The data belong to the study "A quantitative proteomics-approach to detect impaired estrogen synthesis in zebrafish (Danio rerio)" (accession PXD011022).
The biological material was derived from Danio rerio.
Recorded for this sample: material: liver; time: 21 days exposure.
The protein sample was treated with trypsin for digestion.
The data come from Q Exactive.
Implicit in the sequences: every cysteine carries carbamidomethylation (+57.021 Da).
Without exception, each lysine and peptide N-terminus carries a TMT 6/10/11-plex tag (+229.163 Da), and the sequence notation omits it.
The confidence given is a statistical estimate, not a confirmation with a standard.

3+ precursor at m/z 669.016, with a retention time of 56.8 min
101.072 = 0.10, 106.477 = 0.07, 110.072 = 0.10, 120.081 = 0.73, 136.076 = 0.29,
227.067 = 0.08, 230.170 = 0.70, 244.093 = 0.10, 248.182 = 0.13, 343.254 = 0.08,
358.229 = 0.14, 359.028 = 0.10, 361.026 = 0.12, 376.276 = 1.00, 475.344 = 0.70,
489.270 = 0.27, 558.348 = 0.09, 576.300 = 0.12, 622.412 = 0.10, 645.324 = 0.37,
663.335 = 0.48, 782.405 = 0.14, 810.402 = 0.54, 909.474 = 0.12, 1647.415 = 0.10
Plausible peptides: {"QMSSFVQDGSSFVK": "99%"}
PTMs: only the fixed ones
Matched intensity: 83%
Backbone bonds with an ion: 9 of 13
From protein: Glycogen debranching enzyme isoform X2 (agla, A0AC58H2E3)
Residues: 1026-1039
Taxon: Danio rerio
Precursor neutral mass: 2004.026 Da
Marked peaks: 101.07 imm Q, 120.08 imm F, 230.17 whole tag, 244.09 int QD, 358.23 b1, 376.28 y1, 475.34 y2, 489.27 b2, 576.30 b3, 622.41 y3, 645.32 b4-H2O, 663.34 b4, 782.41 a5, 810.40 b5, 909.47 b6